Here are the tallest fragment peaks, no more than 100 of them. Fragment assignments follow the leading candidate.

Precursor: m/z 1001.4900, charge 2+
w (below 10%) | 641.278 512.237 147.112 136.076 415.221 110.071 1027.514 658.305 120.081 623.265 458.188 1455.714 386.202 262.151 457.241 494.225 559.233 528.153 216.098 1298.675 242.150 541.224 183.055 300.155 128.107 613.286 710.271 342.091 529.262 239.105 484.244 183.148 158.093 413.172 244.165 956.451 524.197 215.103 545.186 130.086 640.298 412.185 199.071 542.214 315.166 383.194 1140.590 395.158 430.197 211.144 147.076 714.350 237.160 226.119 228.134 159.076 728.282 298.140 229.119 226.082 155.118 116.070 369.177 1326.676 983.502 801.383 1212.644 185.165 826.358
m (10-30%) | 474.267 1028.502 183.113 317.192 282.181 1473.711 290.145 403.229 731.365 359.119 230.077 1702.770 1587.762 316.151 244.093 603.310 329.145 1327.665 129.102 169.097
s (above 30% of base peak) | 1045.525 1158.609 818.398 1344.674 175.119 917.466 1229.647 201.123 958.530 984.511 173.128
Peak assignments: y1 +R = 175.12 | y2 +D = 290.15 | y3 +L = 403.23 | y4 +A = 474.27 | y5 +E = 603.31 | y6 +Q = 731.37 | y7 +S = 818.40 | y8 +V = 917.47 | y9 +Q = 1045.53 | y10 +I = 1158.61 | y11 +A = 1229.65 | y12 +N(deam) = 1344.67 | y13 +E = 1473.71 | y14 +N = 1587.76 | y15 +D = 1702.77 | b2 +VT = 201.12 | b4 +VD = 415.22 | b5 +N = 529.26 | b6 +E = 658.31 | y1-NH3 = 158.09 | y3-NH3 = 386.20 | y4-NH3 = 457.24 | y9-H2O = 1027.51 | y9-NH3 = 1028.50 | y10-H2O = 1140.59 | y13-H2O = 1455.71 | b2-H2O = 183.11 | b3-H2O = 282.18 | b5-NH3 = 512.24 | b6-H2O = 640.30 | b6-NH3 = 641.28 | b8-H2O = 826.36 | a2 = 173.13 | internal VD = 215.10 | internal SQ = 216.10 | internal NE-H2O = 226.08 | internal QV = 228.13 | internal LD = 229.12 | internal DN = 230.08 | internal IQ = 242.15 | internal NE = 244.09 | internal TVD-H2O = 298.14 | internal N(deam)AI = 300.16 | internal QVS = 315.17 | internal TVD = 316.15 | internal VDN = 329.15 | internal DNE = 359.12 | internal VDNE = 458.19
Hits:
- VTVDNEN(deam)AIQVSQEALDR, 99%
PTMs: deamidation on N7 | Elemental formula: C82H136N24O34 | Monoisotopic mass: 2000.9651 Da | Intensity explained: 74% | Backbone bonds with an ion: 16 of 17 | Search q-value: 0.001 | Residues the ladder does not order: V1-T2

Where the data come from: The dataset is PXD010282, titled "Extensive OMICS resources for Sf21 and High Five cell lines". Species listed for the study: Spodoptera frugiperda and Trichoplusia ni. Conditions of this sample: strain: Sf21; material: cells; extract: tryptic peptides, high pH reversed-phase prefractionated; method: MaxQuant Andromeda peak list, HCD FTMS. Proteins were subjected to digestion with trypsin. The software merged each recognised isotope cluster into one peak at charge 1.